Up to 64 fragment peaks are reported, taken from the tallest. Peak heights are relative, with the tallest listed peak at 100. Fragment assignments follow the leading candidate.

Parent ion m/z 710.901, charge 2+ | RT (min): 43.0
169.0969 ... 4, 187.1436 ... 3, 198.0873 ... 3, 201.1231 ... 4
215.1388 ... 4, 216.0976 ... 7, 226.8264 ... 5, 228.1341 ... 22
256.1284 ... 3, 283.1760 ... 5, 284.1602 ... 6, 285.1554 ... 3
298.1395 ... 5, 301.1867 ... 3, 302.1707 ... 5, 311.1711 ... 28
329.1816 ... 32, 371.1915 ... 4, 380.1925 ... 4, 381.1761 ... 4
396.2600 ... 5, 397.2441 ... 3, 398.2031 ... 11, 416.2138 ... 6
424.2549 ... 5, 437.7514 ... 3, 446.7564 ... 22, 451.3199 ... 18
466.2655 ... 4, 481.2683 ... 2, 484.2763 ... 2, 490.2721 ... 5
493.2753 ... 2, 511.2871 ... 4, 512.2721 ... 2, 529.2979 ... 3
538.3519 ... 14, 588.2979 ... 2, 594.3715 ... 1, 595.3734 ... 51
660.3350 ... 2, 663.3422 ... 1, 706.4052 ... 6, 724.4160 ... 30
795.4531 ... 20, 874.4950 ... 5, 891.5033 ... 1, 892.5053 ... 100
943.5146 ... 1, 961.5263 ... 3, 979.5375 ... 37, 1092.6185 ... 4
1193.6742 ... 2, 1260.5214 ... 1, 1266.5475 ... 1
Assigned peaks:
mz,ion
892.5053,y6
595.3734,y3
979.5375,y7
329.1816,b3
724.4160,y4
311.1711,b3-H2O
228.1341,b2
446.7564,y6^2
795.4531,y5
451.3199,y1
538.3519,y2
216.0976,internal NT
706.4052,y4-H2O
416.2138,internal NTLS
284.1602,internal TLS-H2O
490.2721,y7^2
302.1707,internal TLS
298.1395,internal PAE
424.2549,b4-H2O
874.4950,y6-H2O
169.0969,internal PA
511.2871,b5-H2O
215.1388,internal TL
201.1231,internal LS
1092.6185,y8
961.5263,y7-H2O
198.0873,internal NT-H2O
256.1284,internal SPA
301.1867,a3
437.7514,y6-H2O^2
187.1436,internal TL-CO
529.2979,b5
481.2683,y7-H2O^2
1193.6742,y9
512.2721,b5-NH3
Sequences that fit: {"LNTLSPAEGSK(tmtpro)": "firm, 99%"}
PTMs: a TMTpro tag on K11; Chemical formula: C55[13C]7H106N14[15N]2O21; Matched intensity: 88%; Neutral mass: 1419.787 Da; Order not shown by the fragments: L1-N2

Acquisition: Digestion was done with trypsin. What were the spectra measured on? Orbitrap Fusion Lumos.